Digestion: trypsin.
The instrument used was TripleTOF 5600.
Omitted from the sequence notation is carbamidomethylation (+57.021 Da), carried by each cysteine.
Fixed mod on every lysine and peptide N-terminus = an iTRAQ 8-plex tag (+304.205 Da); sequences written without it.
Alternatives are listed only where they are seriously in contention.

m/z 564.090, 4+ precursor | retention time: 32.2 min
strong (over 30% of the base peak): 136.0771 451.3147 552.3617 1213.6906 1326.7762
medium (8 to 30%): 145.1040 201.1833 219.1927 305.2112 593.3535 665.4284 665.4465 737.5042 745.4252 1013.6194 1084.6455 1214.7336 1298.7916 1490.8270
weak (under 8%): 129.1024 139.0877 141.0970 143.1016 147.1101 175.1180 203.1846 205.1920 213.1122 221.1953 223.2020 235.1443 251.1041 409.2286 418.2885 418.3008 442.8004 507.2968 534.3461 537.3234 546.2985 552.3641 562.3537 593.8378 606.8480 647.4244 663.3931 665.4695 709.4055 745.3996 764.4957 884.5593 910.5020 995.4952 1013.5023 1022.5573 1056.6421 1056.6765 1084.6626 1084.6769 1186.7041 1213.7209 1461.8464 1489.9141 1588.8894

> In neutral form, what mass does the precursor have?
From (m/z − 1.00728) × 4 we get 2252.331 Da.

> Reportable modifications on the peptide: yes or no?
Modifications to report: none.

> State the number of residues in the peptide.
11 residues in total.

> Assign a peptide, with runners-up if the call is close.
KFEAEIYVLTK
Probability correct: 99%

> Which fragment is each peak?
136.0771: immonium Y, 305.2112: whole tag, 442.8004: b2^2, 451.3147: y1, 534.3461: y2-H2O, 552.3641: y2, 647.4244: y3-H2O, 665.4465: y3, 737.5042: b1, 745.4252: b7^2, 884.5593: b2, 1013.6194: b3, 1084.6626: b4, 1213.6906: b5, 1298.7916: a6, 1326.7762: b6, 1588.8894: b8

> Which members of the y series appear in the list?
y1, y2 and y3.

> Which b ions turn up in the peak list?
b1, b2, b3, b4, b5, b6, b7 and b8.